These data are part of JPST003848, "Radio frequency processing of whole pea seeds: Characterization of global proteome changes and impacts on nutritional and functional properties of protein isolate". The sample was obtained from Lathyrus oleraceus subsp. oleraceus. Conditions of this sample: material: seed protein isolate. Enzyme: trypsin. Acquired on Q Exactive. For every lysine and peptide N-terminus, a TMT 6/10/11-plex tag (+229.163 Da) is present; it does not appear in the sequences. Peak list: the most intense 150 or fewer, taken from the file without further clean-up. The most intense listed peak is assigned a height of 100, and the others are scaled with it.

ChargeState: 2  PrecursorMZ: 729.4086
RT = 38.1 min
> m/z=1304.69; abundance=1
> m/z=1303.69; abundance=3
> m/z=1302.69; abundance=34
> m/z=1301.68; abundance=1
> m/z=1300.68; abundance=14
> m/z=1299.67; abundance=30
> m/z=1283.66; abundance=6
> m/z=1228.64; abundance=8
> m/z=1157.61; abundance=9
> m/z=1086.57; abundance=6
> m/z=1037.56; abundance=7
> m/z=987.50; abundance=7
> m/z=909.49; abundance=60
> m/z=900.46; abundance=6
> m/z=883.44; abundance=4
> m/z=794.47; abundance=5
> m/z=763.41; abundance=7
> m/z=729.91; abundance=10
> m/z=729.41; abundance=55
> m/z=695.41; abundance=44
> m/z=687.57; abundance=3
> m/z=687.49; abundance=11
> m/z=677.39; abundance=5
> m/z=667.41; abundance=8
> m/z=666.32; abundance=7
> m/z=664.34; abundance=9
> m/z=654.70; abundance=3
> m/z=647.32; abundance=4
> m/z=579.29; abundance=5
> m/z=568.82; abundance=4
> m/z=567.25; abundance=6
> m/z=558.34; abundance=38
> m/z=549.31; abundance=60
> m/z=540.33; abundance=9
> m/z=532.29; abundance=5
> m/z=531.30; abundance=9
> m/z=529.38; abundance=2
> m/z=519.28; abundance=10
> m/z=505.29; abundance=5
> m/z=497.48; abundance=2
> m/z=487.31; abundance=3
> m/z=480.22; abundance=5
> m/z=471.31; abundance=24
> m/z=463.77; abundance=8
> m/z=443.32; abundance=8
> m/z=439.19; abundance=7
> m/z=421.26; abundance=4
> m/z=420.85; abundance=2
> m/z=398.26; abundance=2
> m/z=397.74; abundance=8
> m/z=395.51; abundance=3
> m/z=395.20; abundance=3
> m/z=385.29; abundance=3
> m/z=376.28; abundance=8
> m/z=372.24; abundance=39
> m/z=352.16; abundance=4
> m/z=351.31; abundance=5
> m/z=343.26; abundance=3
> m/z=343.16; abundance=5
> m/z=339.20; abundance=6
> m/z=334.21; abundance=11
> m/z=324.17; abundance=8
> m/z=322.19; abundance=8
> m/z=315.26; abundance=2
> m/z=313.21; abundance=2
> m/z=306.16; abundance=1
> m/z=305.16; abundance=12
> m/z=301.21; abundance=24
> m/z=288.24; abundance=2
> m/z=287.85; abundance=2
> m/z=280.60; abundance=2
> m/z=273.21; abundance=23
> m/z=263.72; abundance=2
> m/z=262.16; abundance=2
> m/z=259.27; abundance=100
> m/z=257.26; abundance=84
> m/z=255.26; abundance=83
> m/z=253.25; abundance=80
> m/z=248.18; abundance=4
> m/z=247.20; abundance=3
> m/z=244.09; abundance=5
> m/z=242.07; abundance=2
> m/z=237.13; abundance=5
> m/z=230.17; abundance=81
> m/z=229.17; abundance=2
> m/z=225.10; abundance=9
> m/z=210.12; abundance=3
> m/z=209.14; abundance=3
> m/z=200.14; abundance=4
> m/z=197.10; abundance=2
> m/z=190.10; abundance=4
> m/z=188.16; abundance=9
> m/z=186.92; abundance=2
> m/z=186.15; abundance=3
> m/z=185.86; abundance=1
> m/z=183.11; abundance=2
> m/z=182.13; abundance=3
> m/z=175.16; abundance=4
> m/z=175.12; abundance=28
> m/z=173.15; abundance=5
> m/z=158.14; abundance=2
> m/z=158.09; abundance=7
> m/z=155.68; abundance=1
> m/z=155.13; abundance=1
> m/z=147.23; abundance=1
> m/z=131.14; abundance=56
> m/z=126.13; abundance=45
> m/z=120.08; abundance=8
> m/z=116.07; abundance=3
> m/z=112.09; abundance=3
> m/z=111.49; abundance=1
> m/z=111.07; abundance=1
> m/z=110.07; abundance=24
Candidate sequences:
1) AAVSHVN(deam)QVFR 0.99
Precursor error: +2.5 ppm; Bond coverage: 10 of 10; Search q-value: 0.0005; Observed mass: 1456.803 Da
Fragment ions: imm(H) at 110.07, imm(H) M+1 at 111.07, imm(R-NH3) at 112.09, imm(F) at 120.08, reporter ion at 126.13, reporter ion at 131.14, y1-NH3 at 158.09, y1 at 175.12, int(SH-CO) at 197.10, int(HV-CO) at 209.14, int(SH) at 225.10, tag ion at 230.17, int(HV) at 237.13, int(N(deam)Q) at 244.09, a1 at 273.21, b1 at 301.21, y2-NH3 at 305.16, int(VSH-H2O) at 306.16, y2 at 322.19, int(VSH) at 324.17, b5-H2O²⁺ at 339.20, int(VN(deam)Q) at 343.16, int(HVN(deam)) at 352.16, b2 at 372.24, int(AVSH) at 395.20, b6²⁺ at 397.74, y3 at 421.26, int(SHVN(deam)) at 439.19, a3 at 443.32, b3 at 471.31, int(HVN(deam)Q) at 480.22, b8²⁺ at 519.28, y4-H2O at 531.30, y4-NH3 at 532.29, b4-H2O at 540.33, y4 at 549.31, b4 at 558.34, b9²⁺ at 568.82, y5-NH3 at 647.32, y5 at 664.34, a5 at 667.41, b5-H2O at 677.39, b5 at 695.41, precursor²⁺ at 729.41, precursor²⁺ M+1 at 729.91, y6 at 763.41, b6 at 794.47, y7-NH3 at 883.44, y7 at 900.46, b7 at 909.49, y8 at 987.50, b8 at 1037.56, y9 at 1086.57, y10 at 1157.61